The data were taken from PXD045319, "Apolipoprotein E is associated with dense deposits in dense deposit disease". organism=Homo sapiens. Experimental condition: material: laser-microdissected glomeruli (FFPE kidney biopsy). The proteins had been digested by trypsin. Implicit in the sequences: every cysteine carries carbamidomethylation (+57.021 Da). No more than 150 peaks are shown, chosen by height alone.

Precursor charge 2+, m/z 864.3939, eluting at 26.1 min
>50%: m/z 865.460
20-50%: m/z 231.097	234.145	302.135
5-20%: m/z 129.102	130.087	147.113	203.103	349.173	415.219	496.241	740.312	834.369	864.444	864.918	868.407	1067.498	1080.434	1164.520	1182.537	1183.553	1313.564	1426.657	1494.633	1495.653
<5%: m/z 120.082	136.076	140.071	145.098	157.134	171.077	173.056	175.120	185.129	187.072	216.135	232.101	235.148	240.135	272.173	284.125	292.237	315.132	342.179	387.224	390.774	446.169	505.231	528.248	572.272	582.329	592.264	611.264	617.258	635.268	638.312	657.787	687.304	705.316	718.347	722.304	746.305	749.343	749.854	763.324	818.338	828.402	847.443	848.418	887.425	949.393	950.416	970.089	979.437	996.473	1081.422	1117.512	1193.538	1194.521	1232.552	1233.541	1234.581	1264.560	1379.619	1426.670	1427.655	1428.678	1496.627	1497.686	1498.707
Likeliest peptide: TEALMDAQKEDFN[Deamidated]SK
Probability correct: 0.99
Mods: deamidation on N13 | Formula: C72H114N18O29S | Monoisotopic mass: 1726.7720 Da | Cleavages seen: 13 of 14 | Protein match: Laminin subunit beta-2 (LAMB2, P55268) | Position in protein: 1368-1382 | Taxon: Homo sapiens | Measured neutral mass: 1726.773 Da | Order not shown by the fragments: T1-E2
Peak identities: 147.113: y1, 234.145: y2, 349.173: y3, 496.241: y4, 611.264: y5, 740.312: y6, 868.407: y7, 996.473: y8, 1067.498: y9, 1182.537: y10, 1313.564: y11, 1426.657: y12, 1497.686: y13, 749.343: y13^2, 231.097: b2, 302.135: b3, 415.219: b4, 1117.512: b10, 1232.552: b11, 1379.619: b12, 1494.633: b13, 129.102: y1-18, 130.087: y1-17, 216.135: y2-18, 722.304: y6-18, 979.437: y8-17, 1164.520: y10-18, 705.316: y12-17^2, 284.125: b3-18, 528.248: b5-18, 203.103: a2, 387.224: a4, 157.134: internal-AL-28, 185.129: internal-AL, 187.072: internal-DA, 315.132: internal-DAQ, 446.169: internal-MDAQ, 120.082: Imm-F, 232.101: b2+i, 235.148: y2+i, 1427.655: y12+i